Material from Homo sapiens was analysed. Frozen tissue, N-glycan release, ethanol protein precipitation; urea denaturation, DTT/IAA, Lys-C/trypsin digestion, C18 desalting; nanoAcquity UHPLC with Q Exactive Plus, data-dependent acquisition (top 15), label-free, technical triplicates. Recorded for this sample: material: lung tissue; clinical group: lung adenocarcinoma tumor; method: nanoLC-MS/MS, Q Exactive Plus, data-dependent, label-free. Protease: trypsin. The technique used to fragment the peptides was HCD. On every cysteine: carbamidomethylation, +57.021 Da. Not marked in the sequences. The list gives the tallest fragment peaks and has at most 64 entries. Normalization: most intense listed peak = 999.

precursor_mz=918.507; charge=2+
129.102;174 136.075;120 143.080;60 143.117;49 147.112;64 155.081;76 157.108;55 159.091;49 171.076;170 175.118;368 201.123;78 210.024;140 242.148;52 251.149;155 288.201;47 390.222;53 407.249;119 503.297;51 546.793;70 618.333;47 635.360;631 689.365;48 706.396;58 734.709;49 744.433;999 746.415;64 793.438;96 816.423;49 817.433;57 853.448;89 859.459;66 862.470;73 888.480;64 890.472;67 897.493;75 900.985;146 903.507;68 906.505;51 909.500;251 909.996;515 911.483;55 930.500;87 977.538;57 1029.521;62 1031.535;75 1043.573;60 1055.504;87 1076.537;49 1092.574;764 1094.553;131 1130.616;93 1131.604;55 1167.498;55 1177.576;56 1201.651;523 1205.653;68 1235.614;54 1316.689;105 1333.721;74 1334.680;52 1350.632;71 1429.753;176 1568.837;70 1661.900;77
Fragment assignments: y1 +R = 175.118 | y2 +L = 288.201 | y4 +SQ = 503.297 | y6 +LQ = 744.433 | y7 +D = 859.459 | y8 +A = 930.500 | y9 +I = 1043.573 | y10 +S = 1130.616 | y11 +A = 1201.651 | y12 +N[Deamidated] = 1316.689 | y13 +L = 1429.753 | b2 +LH = 251.149 | b3 +R = 407.249 | b5 +LN[Deamidated] = 635.360 | b6 +A = 706.396 | b7 +S = 793.438 | b8 +I = 906.505 | b9 +A = 977.538 | b10 +D = 1092.574 | b10++ = 546.793 | b11 +L = 1205.653 | b12 +Q = 1333.721 | b15 +SQL = 1661.900 | y1-H2O = 157.108 | y14-NH3 = 1568.837 | y15-NH3++ = 853.448 | b3-NH3 = 390.222 | b5-NH3 = 618.333 | b6-NH3 = 689.365 | precursor-H2O++ = 909.500 | precursor-NH3++ = 909.996 | int(SI) = 201.123 | int(LQ) = 242.148
Interpretation: LHRLN[Deamidated]ASIADLQSQLR, 0.99
Matched intensity: 71%; Bonds covered: 13 of 15; From protein: Laminin subunit alpha-5 (LAMA5, O15230); Stretches of unproven order: L1-H2, S13-Q14